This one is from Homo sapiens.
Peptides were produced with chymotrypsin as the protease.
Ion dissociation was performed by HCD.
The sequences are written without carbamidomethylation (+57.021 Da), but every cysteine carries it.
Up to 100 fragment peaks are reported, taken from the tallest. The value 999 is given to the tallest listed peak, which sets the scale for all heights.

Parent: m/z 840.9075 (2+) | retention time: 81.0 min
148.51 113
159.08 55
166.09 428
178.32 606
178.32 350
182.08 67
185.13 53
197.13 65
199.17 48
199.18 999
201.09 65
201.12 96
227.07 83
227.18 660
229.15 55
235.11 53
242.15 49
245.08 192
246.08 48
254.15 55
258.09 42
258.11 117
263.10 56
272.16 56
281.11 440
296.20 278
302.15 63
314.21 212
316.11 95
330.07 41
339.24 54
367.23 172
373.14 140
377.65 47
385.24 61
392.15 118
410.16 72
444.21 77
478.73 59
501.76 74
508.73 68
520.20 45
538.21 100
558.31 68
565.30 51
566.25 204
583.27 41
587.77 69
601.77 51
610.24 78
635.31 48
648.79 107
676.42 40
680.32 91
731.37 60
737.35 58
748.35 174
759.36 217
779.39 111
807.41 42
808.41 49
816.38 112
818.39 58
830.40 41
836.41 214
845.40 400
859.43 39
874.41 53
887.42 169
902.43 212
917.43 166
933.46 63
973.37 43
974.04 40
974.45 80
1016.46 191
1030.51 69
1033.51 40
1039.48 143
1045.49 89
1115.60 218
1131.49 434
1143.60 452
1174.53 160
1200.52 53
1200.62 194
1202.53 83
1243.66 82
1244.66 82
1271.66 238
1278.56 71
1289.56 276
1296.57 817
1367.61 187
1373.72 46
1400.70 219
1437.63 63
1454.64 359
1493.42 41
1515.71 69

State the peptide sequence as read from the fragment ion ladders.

The neutral mass is 1679.800 Da for the 2+ precursor at m/z 840.9075.

y ladder (C-terminus first), start = water + proton (19.018):
y1 166.09: +147.07 = F
y2 281.11: +115.02 = tentatively D
y3 410.16: +129.05 = E
y(n) 538.21: +128.05 = a gap, perhaps Q, or A + G
y(n) 748.35: +210.14 = a gap, perhaps L/I + P
y(n) 845.40: +97.05 = P
y(n) 902.43: +57.03 = G
y(n) 1039.48: +137.05 = H
y(n) 1296.57: +257.09 = a gap, perhaps C(+57.02) + P, or E + Q
y(n) 1367.61: +71.04 = A
y(n) 1454.64: +87.03 = S
From: last y ion; to: whole peptide (MH+); difference: 226.17 = tentatively L/I + L/I

The b series goes from the N-terminus, and its starting value is a proton (1.007):
b2 227.18: +226.17 = tentatively L/I + L/I
b3 314.21: +87.03 = S
b4 385.24: +71.03 = A
b(n) 779.39: +394.15 = a gap of unknown composition
b(n) 836.41: +57.02 = G
b(n) 933.46: +97.05 = P
b(n) 1030.51: +97.05 = P
b(n) 1143.60: +113.09 = L/I
b(n) 1200.62: +57.02 = G
b(n) 1271.66: +71.04 = A
b(n) 1400.70: +129.04 = E
b(n) 1515.71: +115.01 = tentatively D
From: last b ion; to: whole peptide (MH+ - H2O); difference: 147.09 = F

Result: [gap 226.17]SA[gap 257.09]HGPPLGAE[gap 115.01]F, incomplete where a mass is shown. Mass does not tell L from I, so L stands for either.

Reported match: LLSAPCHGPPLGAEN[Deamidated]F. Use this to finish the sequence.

226.17 = LL (calculated 226.168)
257.09 = PC[Carbamidomethyl] (calculated 257.083)
115.01 = N[Deamidated] (calculated 115.027)
Its calculated mass is 1679.798 Da, and the precursor gives 1679.800.

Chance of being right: 0.99
Fragment assignments: y1 at 166.09; y2 at 281.11; y3 at 410.16; y5 at 538.21; y7 at 748.35; y8 at 845.40; y9 at 902.43; y10 at 1039.48; y12 at 1296.57; y12²⁺ at 648.79; y13 at 1367.61; y14 at 1454.64; b2 at 227.18; b3 at 314.21; b4 at 385.24; b7 at 779.39; b8 at 836.41; b9 at 933.46; b10 at 1030.51; b11 at 1143.60; b12 at 1200.62; b13 at 1271.66; b14 at 1400.70; b15 at 1515.71; y2-H2O at 263.10; y3-H2O at 392.15; y5-H2O at 520.20; y12-H2O at 1278.56; b3-H2O at 296.20; b4-H2O at 367.23; b8-H2O at 818.39; a2 at 199.18; a8 at 808.41; a11 at 1115.60; a13 at 1243.66; int. SA at 159.08; int. AE at 201.09; int. LS at 201.12; int. EN[Deamidated]-H2O at 227.07; int. LGA at 242.15; int. EN[Deamidated] at 245.08; int. LSA-H2O at 254.15; int. PC at 258.09; int. GAE at 258.11; int. LSA at 272.16; int. AEN[Deamidated] at 316.11; int. GAEN[Deamidated] at 373.14; int. PPLGAE at 565.30; int. PLGAEN[Deamidated] at 583.27; a13 isotope at 1244.66